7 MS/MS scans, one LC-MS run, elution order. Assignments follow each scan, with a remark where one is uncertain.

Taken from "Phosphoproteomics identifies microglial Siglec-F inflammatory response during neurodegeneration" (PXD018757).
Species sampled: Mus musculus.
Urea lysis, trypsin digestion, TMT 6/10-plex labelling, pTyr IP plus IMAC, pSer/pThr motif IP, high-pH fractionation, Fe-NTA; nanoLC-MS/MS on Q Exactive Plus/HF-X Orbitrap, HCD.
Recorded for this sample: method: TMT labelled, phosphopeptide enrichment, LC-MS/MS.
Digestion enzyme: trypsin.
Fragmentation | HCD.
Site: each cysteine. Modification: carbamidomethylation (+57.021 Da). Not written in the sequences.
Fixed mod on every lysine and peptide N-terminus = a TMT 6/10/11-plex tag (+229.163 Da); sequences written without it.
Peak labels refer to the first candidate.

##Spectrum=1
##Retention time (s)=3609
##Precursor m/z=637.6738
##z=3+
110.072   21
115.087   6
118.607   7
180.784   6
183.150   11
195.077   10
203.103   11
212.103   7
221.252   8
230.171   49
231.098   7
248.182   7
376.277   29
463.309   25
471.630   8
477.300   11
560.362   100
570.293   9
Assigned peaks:
  376.28 y_1
  463.31 y_2
  560.36 y_3
  230.17 intact tag
Rank 1: IPY[+79.9663]PRPGTCPSK
How sure: toss-up, 55%
Next best: IPYPRPGT[+79.9663]CPSK (long shot, 35%)
Taxon: Mus musculus

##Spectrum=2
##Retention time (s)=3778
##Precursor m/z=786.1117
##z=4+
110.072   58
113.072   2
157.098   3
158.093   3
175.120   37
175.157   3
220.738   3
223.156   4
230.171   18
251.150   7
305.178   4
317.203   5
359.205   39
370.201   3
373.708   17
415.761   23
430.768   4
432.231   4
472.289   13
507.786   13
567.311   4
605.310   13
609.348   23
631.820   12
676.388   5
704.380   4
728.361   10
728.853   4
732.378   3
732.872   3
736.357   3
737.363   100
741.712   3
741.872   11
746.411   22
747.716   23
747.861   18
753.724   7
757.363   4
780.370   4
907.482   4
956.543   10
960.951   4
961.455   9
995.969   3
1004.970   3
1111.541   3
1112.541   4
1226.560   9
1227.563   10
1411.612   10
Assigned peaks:
  175.12 y_1
  359.21 y_3
  472.29 y_4
  609.35 y_5
  305.18 y_5(2+)
  746.41 y_6
  373.71 y_6(2+)
  956.54 y_8
  317.20 b_1
  605.31 b_5
  704.38 b_6
  631.82 b_12(2+)
  158.09 y_1-NH3
  747.86 b_14-H3PO4(2+)
  960.95 b_18-H3PO4(2+)
  676.39 a_6
  157.10 int. VG
  223.16 int. IH-CO
  251.15 int. IH
  110.07 immonium H
  230.17 intact tag
  961.46 b_18-H3PO4(2+) iso1
Rank 1: SGSGSVGNGSSRYS[+79.9663]PSQNS[+79.9663]PIHHIPSR
How sure: likely, 65%
Next best: SGSGSVGNGSSRYS[+79.9663]PS[+79.9663]QNSPIHHIPSR (long shot, 10%)

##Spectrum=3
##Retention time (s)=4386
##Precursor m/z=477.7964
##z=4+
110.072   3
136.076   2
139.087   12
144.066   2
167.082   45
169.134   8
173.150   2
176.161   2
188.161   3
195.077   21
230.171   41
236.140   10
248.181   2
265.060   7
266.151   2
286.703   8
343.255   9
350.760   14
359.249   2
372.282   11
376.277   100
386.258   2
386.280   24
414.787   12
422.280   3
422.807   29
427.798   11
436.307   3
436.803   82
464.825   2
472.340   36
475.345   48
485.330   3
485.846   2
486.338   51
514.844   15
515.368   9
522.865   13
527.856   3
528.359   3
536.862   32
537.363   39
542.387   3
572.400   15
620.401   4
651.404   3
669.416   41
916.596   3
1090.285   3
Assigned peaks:
  376.28 y_1
  475.35 y_2
  572.40 y_3
  286.70 y_3(2+)
  343.26 b_1
  350.76 b_2(2+)
  386.28 b_3(2+)
  436.80 b_4(2+)
  486.34 b_5(2+)
  359.25 y_1-NH3
  427.80 b_4-H2O(2+)
  527.86 b_6-H3PO4(2+)
  230.17 intact tag
  528.36 b_6-H3PO4(2+) iso1
Rank 1: LKATVT[+79.9663]PSPVK
How sure: toss-up, 50%
Next best: LKATVTPS[+79.9663]PVK (toss-up, 45%)
Taxon: Mus musculus

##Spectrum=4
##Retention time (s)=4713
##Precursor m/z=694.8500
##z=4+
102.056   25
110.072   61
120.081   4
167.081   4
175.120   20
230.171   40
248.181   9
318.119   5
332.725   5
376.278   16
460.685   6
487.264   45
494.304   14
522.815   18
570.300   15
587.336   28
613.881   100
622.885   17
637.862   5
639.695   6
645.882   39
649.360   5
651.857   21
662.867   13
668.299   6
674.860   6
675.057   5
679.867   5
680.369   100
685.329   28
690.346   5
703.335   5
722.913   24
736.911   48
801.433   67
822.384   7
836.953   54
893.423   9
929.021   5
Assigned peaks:
  175.12 y_1
  487.26 y_4
  460.69 y_7(2+)
  494.30 b_6(2+)
  522.82 b_7(2+)
  587.34 b_8(2+)
  651.86 b_9(2+)
  680.37 b_10(2+)
  736.91 b_11(2+)
  801.43 b_12(2+)
  836.95 b_13(2+)
  570.30 y_5-H3PO4
  685.33 y_6-H3PO4
  822.38 y_7-H3PO4
  893.42 y_8-H3PO4
  690.35 precursor-H2O(4+)
  102.06 immonium E
  110.07 immonium H
  230.17 intact tag
Rank 1: GKGASQGEEGLEALAHDT[+79.9663]PSQR
How sure: near certain, 98%
Next best: none
Mods: phosphorylation on T18 | Molecular formula: C107[13C]8H189N32[15N]2O43P | Theoretical neutral mass: 2775.3594 Da | Taxon: Mus musculus

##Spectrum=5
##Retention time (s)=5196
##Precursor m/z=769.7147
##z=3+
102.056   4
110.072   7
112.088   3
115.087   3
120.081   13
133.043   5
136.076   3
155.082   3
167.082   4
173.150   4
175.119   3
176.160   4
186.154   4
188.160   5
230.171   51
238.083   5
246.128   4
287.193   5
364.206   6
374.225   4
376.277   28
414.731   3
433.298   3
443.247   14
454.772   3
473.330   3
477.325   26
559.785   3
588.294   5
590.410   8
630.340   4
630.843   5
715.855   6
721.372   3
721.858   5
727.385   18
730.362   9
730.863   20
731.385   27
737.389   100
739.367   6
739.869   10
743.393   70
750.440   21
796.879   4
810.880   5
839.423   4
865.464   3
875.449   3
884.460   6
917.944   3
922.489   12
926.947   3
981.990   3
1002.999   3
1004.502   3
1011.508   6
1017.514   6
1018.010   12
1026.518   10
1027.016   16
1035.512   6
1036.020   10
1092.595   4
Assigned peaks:
  376.28 y_1
  477.33 y_2
  590.41 y_3
  750.44 y_4
  865.46 y_5
  922.49 y_6
  1092.60 y_8
  287.19 b_1
  374.23 b_2
  875.45 y_13-NH3(2+)
  443.25 b_3-H3PO4
  364.21 b_5-H3PO4(2+)
  730.36 b_12-H3PO4(2+)
  102.06 immonium E
  112.09 immonium R-NH3
  120.08 immonium F
  133.04 immonium C(cam)
  230.17 intact tag
Rank 1: GSS[+79.9663]QREFNGLGDCLTK
How sure: near certain, 98%
Next best: none
Mods: phosphorylation on S3 | Molecular formula: C88[13C]8H158N25[15N]2O34PS | Theoretical neutral mass: 2306.1132 Da | Taxon: Mus musculus

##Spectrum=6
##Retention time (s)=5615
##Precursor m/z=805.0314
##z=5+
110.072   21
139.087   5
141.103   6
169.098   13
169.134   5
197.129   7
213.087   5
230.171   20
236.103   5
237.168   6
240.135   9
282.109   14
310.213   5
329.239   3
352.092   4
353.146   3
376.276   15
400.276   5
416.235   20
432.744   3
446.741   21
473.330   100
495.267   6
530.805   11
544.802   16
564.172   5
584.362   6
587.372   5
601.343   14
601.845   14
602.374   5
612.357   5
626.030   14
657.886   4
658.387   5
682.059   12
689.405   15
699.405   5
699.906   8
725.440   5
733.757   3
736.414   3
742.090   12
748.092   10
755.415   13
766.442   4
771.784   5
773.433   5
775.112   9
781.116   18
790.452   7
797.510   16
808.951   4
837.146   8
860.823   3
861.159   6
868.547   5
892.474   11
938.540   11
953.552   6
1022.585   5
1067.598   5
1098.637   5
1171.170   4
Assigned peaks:
  376.28 y_1
  473.33 y_2
  237.17 y_2(2+)
  587.37 y_3
  797.51 y_5
  868.55 y_6
  1098.64 y_8
  110.07 immonium H
  230.17 intact tag
Rank 1: IWHHTFY[+79.9663]NELRVAPEEHPMLLTEAPLNPK
How sure: long shot, 35%
Next best: IWHHT[+79.9663]FYNELRVAPEEHPMLLTEAPLNPK (long shot, 25%)

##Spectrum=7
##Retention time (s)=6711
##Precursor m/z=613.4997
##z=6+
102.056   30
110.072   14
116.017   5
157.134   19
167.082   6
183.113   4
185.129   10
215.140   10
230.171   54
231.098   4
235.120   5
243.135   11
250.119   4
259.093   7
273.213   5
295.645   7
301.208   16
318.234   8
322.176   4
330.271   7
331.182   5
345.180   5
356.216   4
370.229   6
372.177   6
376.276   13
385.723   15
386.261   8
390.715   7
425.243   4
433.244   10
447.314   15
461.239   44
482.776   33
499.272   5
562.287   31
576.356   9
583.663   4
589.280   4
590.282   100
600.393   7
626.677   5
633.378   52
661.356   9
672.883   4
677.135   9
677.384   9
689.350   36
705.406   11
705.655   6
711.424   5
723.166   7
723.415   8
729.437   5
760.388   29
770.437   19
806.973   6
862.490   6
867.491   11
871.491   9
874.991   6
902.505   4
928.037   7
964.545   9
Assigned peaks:
  376.28 y_1
  447.31 y_2
  576.36 y_3
  633.38 y_4
  770.44 y_5
  385.72 y_5(2+)
  867.49 y_6
  964.55 y_7
  482.78 y_7(2+)
  301.21 b_1
  461.24 b_2
  590.28 b_3
  689.35 b_4
  760.39 b_5
  425.24 y_6-H2O(2+)
  874.99 y_12-H3PO4(2+)
  273.21 a_1
  433.24 a_2
  562.29 a_3
  661.36 a_4
  157.13 int. AL-CO
  185.13 int. AL
  215.14 int. LE-CO
  231.10 int. ET
  235.12 int. PH
  243.14 int. LE
  259.09 int. EE
  372.18 int. LEE
  600.39 int. EIK
  729.44 int. EEIK
  102.06 immonium E
  110.07 immonium H
  230.17 intact tag
Rank 1: ACEVALEEIKVETEKQS[+79.9663]PPHGEAK
How sure: very likely, 90%
Next best: ACEVALEEIKVET[+79.9663]EKQSPPHGEAK (long shot, 10%)
Mods: phosphorylation on S17 | Molecular formula: C146[13C]16H268N35[15N]4O52PS | Theoretical neutral mass: 3674.9402 Da | Taxon: Mus musculus